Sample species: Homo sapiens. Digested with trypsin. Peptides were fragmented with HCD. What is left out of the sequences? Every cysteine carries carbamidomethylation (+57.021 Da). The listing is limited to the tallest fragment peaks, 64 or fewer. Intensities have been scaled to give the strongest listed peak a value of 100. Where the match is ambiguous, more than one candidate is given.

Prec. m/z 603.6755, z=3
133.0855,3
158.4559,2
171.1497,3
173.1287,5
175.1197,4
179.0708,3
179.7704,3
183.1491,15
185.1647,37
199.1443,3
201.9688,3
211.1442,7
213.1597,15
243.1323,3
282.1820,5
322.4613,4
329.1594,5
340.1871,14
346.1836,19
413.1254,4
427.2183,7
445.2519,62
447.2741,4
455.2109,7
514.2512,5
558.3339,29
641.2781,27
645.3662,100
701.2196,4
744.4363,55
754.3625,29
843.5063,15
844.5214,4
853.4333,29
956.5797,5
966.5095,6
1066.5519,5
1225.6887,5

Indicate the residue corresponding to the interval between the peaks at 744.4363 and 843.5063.
The gap is 99.0700, which matches valine (V), residue mass 99.0684.

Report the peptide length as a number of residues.
It has 17 residues.

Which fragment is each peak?
ion	m/z
y1 +R	175.12
y3 +NG	346.18
y4 +V	445.25
y5 +L	558.33
y6 +S	645.37
y7 +V	744.44
y8 +V	843.51
y9 +I	956.58
b2 +IV	213.16
b8	853.43
b9 +I	966.51
y3-NH3	329.16
a2	185.16
int VV-CO	171.15
int PL-CO	183.15
int VV	199.14
int PL	211.14
int LE	243.13
int PLE	340.19
int PLEN[Deamidated]	455.21
int PLEN[Deamidated]GE	641.28

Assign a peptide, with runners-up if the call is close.
* IVPLEN[Deamidated]GEIVVSLVNGR - 0.99

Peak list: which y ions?
y1, y3, y4, y5, y6, y7, y8 and y9.

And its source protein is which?
Laminin subunit alpha-5 (LAMA5, O15230), residues 222 to 238.